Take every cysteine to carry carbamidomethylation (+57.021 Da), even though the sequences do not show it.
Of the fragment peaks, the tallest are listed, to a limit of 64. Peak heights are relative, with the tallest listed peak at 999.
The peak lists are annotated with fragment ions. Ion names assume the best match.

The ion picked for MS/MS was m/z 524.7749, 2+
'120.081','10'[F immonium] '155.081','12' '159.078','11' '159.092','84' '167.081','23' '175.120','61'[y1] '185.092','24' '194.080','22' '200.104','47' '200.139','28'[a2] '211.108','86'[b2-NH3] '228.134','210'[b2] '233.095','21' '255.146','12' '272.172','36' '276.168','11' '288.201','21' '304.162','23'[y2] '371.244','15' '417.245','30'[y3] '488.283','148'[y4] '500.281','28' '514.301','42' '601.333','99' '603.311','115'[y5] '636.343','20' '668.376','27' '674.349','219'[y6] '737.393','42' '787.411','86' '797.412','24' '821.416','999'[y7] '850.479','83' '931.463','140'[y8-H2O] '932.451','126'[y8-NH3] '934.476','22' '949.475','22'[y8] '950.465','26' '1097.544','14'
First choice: VQFADALER (0.99)
Monoisotopic mass: 1047.5349 Da; Explained intensity: 72%; Bonds covered: 8 of 8; From protein: G kinase-anchoring protein 1-like (LOC113503592, A0A7E5WMT1); Position in protein: 209-217; Taxon: Trichoplusia ni

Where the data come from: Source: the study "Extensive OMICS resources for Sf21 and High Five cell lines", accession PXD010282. Organisms in this study: Spodoptera frugiperda and Trichoplusia ni. Conditions of this sample: strain: High Five; material: cells; extract: tryptic peptides, high pH reversed-phase prefractionated; method: MaxQuant Andromeda peak list, HCD FTMS. The proteins underwent trypsin digestion. Multiply charged fragments may be listed at their singly charged m/z, since the data were charge-deconvoluted.